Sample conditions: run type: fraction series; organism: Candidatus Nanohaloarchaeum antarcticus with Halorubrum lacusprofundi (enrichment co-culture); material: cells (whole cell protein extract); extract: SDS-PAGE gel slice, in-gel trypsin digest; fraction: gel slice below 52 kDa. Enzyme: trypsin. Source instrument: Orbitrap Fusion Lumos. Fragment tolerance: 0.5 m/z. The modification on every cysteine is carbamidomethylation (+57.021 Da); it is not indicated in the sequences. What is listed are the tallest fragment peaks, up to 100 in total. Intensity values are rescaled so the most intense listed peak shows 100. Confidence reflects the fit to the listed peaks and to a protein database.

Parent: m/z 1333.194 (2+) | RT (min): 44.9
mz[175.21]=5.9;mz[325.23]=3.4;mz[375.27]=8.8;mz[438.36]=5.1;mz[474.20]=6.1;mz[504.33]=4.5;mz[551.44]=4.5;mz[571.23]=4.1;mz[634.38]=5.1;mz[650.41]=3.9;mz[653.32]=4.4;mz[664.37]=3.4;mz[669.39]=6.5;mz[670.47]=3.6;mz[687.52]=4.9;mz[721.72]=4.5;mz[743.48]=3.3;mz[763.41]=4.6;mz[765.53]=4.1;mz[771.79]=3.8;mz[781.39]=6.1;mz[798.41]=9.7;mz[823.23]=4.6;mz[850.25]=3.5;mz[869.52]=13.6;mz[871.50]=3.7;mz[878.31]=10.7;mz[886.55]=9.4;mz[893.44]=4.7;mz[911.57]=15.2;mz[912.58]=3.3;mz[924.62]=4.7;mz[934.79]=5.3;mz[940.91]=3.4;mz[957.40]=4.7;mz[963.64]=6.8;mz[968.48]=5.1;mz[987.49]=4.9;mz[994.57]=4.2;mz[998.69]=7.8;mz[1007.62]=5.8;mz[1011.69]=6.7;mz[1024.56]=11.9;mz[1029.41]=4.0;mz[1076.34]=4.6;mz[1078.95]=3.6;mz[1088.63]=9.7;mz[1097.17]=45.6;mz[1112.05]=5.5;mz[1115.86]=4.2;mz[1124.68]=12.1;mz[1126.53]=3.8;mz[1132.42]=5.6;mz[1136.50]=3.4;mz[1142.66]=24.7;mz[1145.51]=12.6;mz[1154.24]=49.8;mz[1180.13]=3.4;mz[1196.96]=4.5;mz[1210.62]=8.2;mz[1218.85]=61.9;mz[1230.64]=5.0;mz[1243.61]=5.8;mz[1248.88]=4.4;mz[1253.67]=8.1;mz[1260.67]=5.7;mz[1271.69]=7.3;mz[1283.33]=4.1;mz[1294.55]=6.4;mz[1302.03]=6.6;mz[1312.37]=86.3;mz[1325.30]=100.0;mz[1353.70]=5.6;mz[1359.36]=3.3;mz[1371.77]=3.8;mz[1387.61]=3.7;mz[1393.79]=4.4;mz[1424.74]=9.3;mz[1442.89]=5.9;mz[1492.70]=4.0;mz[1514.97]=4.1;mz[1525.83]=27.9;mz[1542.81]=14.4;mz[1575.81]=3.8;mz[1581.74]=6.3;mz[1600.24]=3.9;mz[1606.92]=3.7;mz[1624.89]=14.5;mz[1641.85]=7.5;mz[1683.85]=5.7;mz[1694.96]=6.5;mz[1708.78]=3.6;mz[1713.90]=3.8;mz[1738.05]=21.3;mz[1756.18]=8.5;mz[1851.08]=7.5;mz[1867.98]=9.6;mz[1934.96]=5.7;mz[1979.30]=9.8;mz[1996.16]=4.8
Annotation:
y_1 +R	175.21
y_3 +TV	375.27
y_4 +E	504.33
y_7 +PRE	886.55
y_8 +A	957.40
y_10 +NA	1142.66
y_11 +E	1271.69
y_14 +TAV	1542.81
y_15 +V	1641.85
y_16^2 +L	878.31
y_17 +I	1867.98
y_18 +Q	1996.16
y_18^2	998.69
b_4	474.20
b_5 +P	571.23
b_7 +VQ	798.41
b_8 +I	911.57
b_9 +L	1024.56
b_16	1708.78
y_7-NH3	869.52
y_10-H2O	1124.68
y_11-H2O	1253.67
y_12-NH3	1353.70
y_13-NH3	1424.74
y_14-NH3	1525.83
y_15-NH3	1624.89
y_16-NH3	1738.05
y_17-NH3	1851.08
b_6-NH3	653.32
b_7-NH3	781.39
b_8-H2O	893.44
b_9-NH3	1007.62
b_8 isotope	912.58
Candidate sequences:
  TEENPVQILVTAVENAAPREETVR - 99%
Modified residues: none | Elemental formula: C113H189N33O41 | Calculated monoisotopic mass: 2664.3719 Da | Share of listed intensity explained: 32% | Observed mass: 2664.373 Da